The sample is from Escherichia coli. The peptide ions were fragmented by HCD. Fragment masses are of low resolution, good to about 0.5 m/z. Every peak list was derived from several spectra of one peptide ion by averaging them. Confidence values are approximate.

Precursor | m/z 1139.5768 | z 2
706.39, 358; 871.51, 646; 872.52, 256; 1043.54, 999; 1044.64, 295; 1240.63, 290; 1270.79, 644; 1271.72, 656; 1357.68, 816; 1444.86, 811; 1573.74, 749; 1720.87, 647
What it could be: {"YPQVAFQSSGGIGDINDVAALR": 0.90}
Modified residues: none | Elemental formula: C100H156N28O33 | Backbone bonds with an ion: 6 of 21 | Order not fixed by the main ion series: Y1-F6, G10-I12, G13-D14, I15-R22
Fragment annotation:
ion	m/z
y8	871.51
y10	1043.54
y13	1270.79
y14	1357.68
y15	1444.86
b6	706.39
y8 13C	872.52
y10 13C	1044.64